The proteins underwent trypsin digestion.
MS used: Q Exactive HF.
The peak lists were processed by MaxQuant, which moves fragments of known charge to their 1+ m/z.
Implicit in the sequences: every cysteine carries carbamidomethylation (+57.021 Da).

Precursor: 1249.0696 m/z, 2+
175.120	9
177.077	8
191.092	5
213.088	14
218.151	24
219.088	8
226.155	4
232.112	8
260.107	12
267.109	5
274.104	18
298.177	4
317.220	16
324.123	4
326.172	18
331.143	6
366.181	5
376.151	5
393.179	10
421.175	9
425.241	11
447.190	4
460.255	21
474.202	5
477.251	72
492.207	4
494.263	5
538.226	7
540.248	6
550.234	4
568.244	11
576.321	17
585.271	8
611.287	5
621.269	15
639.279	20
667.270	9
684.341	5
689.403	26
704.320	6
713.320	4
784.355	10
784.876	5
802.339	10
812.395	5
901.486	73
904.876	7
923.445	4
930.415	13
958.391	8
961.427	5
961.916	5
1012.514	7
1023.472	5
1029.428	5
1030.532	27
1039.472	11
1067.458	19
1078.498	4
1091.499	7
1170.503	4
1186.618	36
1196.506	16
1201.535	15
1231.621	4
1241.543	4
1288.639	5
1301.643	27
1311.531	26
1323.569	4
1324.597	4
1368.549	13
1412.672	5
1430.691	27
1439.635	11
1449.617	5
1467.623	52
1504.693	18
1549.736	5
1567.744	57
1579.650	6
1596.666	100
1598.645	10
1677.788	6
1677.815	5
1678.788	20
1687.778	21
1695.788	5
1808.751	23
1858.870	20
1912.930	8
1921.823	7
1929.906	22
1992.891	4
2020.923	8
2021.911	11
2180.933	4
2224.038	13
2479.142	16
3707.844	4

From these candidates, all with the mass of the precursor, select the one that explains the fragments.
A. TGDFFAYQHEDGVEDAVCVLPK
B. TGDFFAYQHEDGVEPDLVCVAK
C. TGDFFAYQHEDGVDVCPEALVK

TGDFFAYQHEDGVEPDLVCVAK, labeled B.

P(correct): 99%
Identified fragments: 1596.666 b14, 901.486 y8, 477.251 y4, 1567.744 y14, 1467.623 b13, 1186.618 y11, 1030.532 y9, 1301.643 y12, 1430.691 y13, 1311.531 b11, 689.403 y6, 218.151 y2, 1808.751 b16, 1929.906 y17, 639.279 b6, 1858.870 y16, 1678.788 y15-NH3, 1067.458 b9, 274.104 b3, 326.172 int. VEP, 576.321 y5, 1196.506 b10, 317.220 y3, 621.269 b6-H2O, 213.088 int. PD, 2224.038 y19, 1368.549 b12, 930.415 b8, 260.107 int. VC, 2021.911 b18 13C, 1039.472 a9, 568.244 b5, 425.241 int. PDLV, 1439.635 a13, 802.339 b7, 393.179 a4, 421.175 b4, 2020.923 b18, 232.112 int. VC-CO, 585.271 int. PDLVC, 1921.823 b17, 1012.514 y9-H2O, 904.876 b16^2, 540.248 a5, 1579.650 b14-NH3, 331.143 int. CVA, 1677.788 y15-H2O, 1412.672 y13-H2O, 961.427 b17^2, 1695.788 y15, 1549.736 y14-H2O, 611.287 a6, 1449.617 b13-H2O, 684.341 int. PDLVCV, 366.181 int. FFA, 267.109 int. HE, 2180.933 b19, 550.234 b5-H2O